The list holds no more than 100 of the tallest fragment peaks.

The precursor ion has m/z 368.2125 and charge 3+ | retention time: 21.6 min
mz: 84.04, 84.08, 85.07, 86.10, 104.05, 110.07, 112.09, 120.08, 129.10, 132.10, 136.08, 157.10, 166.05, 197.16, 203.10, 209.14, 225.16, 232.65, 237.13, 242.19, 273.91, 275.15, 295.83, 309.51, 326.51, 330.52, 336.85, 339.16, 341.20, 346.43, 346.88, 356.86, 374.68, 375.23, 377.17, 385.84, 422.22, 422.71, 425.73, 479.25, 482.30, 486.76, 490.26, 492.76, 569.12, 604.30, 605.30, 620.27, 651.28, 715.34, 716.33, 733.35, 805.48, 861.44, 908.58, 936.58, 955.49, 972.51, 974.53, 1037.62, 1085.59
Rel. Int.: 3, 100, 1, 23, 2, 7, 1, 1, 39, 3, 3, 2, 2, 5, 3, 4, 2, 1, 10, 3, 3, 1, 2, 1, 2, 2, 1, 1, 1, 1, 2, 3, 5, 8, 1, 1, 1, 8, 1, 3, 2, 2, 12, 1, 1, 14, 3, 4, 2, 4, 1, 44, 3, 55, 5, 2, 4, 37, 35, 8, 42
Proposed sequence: KIKENDRSL, very strong
Modified residues: none; Mass error: +1.3 ppm; Bonds covered: 7 of 8; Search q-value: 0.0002; Protein's organism: Homo sapiens
Peak labels:
ion	m/z
imm(E-H2O)	84.04
imm(K-NH3)	84.08
imm(L/I)	86.10
imm(R-NH3)	112.09
y(1)	132.10
b(2)-NH3	225.16
b(2)	242.19
y(3)	375.23
y(7)-H2O^2	422.22
y(7)-NH3^2	422.71
y(8)-NH3^2	479.25
b(4)-NH3	482.30
y(4)	490.26
y(5)	604.30
y(6)-H2O	715.34
y(6)-NH3	716.33
y(6)	733.35
y(7)	861.44
y(8)	974.53

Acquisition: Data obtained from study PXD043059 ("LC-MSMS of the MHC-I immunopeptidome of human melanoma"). Derived from Homo sapiens. Sample details: extract: MHC class I immunoprecipitated peptides. Measurement was carried out with no protease digestion. Acquired on orbitrap.